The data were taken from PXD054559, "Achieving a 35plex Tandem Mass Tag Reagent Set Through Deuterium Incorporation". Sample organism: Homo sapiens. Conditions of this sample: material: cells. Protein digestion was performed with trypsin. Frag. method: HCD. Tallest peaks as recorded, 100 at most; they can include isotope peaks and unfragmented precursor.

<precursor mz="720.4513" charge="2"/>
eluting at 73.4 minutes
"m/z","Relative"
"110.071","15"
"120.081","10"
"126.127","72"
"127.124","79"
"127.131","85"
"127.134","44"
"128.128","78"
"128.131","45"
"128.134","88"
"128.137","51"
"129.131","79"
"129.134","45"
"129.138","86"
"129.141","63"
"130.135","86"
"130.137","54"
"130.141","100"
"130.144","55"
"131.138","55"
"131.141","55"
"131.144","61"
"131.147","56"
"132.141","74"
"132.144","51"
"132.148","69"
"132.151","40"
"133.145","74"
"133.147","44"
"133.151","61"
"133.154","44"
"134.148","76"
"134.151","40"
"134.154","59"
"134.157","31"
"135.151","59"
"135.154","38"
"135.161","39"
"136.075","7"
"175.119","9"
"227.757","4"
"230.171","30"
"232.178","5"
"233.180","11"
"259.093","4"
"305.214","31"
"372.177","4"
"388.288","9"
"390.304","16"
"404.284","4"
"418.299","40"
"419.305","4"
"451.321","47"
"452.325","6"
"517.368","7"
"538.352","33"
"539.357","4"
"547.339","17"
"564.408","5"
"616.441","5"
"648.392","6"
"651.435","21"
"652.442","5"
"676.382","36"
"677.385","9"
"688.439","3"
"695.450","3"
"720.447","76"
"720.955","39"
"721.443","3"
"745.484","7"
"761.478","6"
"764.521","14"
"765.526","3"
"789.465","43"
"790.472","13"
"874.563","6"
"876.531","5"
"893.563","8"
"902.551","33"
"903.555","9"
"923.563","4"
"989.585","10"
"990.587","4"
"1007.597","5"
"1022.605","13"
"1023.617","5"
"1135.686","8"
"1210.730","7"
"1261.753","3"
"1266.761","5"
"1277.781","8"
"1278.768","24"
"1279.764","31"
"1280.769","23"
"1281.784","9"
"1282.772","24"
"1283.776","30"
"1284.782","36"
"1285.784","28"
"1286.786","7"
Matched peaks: tag reporter (126.127), tag reporter (127.124), tag reporter (127.131), tag reporter (127.134), tag reporter (128.128), tag reporter (128.131), tag reporter (128.134), tag reporter (128.137), tag reporter (129.131), tag reporter (129.134), tag reporter (129.138), tag reporter (129.141), tag reporter (130.135), tag reporter (130.137), tag reporter (130.141), tag reporter (130.144), tag reporter (131.138), tag reporter (131.141), tag reporter (131.144), tag reporter (131.147), tag reporter (132.141), tag reporter (132.144), tag reporter (132.148), tag reporter (132.151), tag reporter (133.145), tag reporter (133.147), tag reporter (133.151), tag reporter (133.154), tag reporter (134.148), tag reporter (134.151), tag reporter (134.154), tag reporter (134.157), tag reporter (135.151), tag reporter (135.154), tag reporter (135.161), int EE (259.093), tag ion (305.214), int EEL (372.177), a1 (390.304), b1 (418.299), b1 M+1 (419.305), y1 (451.321), y1 M+1 (452.325), y2 (538.352), y2 M+1 (539.357), b2 (547.339), a3 (648.392), y3 (651.435), y3 M+1 (652.442), b3 (676.382), b3 M+1 (677.385), prec²⁺ (720.447), prec²⁺ M+1 (720.955), a4 (761.478), y4 (764.521), y4 M+1 (765.526), b4 (789.465), b4 M+1 (790.472), y5-NH3 (876.531), y5 (893.563), b5 (902.551), b5 M+1 (903.555), b6 (989.585), b6 M+1 (990.587), y6 (1022.605), y6 M+1 (1023.617)
Top candidate: (tmtpro)-LEELLSK(tmtpro) (confidence 98%)
Mass error: -0.8 ppm | Share of listed intensity explained: 87% | Bonds covered: 6 of 6 | Observed mass: 1438.888 Da | Order not fixed by the main ion series: none